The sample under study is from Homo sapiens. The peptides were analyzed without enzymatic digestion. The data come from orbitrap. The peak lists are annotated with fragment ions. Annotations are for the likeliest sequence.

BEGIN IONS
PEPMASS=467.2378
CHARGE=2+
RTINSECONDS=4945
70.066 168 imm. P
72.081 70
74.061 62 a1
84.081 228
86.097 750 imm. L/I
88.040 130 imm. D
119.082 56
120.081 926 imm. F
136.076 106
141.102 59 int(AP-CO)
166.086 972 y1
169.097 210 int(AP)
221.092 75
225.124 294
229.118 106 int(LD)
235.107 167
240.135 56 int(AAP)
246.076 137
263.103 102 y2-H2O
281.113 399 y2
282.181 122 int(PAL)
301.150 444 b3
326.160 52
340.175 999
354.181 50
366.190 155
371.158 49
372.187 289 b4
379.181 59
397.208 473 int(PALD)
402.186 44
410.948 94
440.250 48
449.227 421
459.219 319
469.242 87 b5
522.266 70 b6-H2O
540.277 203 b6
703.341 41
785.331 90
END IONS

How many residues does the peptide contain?
9 residues in total.

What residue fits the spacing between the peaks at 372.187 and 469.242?
The gap equals 97.055 and corresponds to proline (P), which has a residue mass of 97.053.

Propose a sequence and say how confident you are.
TQAAPALDF
Conf.: near certain, 99%

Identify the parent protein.
Nicotinate-nucleotide pyrophosphorylase [carboxylating] (QPRT, Q15274), residues 273 to 281.

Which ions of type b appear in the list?
b3, b4, b5 and b6.